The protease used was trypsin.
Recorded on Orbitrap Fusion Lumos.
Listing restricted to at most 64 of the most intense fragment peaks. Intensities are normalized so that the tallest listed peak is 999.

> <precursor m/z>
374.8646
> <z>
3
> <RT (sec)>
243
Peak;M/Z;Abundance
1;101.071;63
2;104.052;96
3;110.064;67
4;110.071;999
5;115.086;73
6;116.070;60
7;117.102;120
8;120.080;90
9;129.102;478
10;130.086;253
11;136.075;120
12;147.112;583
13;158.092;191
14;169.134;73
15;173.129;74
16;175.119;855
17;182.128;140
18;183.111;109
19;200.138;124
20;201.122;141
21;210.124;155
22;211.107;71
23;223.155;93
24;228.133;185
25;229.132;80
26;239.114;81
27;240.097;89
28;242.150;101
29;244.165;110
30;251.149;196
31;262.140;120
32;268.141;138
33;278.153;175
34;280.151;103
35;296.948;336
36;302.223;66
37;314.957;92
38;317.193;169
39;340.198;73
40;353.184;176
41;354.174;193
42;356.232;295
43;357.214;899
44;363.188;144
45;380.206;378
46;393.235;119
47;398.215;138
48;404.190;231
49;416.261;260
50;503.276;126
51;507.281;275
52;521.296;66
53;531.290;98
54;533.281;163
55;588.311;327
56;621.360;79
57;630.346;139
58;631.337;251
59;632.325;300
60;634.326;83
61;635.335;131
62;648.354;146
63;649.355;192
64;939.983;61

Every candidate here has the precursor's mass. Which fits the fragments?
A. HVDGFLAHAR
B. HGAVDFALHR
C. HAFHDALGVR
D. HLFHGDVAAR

D, sequence HLFHGDVAAR.

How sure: confident
Interpreted peaks: imm(H) (110.07), y1 (175.12), b3-H2O (380.21), y6 (588.31), y4 (416.26), b2 (251.15), y1-NH3 (158.09), y3 (317.19), y7^2+ (363.19), b3 (398.22), b4^2+ (268.14), VAA internal (242.15), y5 (531.29), a2 (223.16), imm(F) (120.08), y2-NH3 (229.13)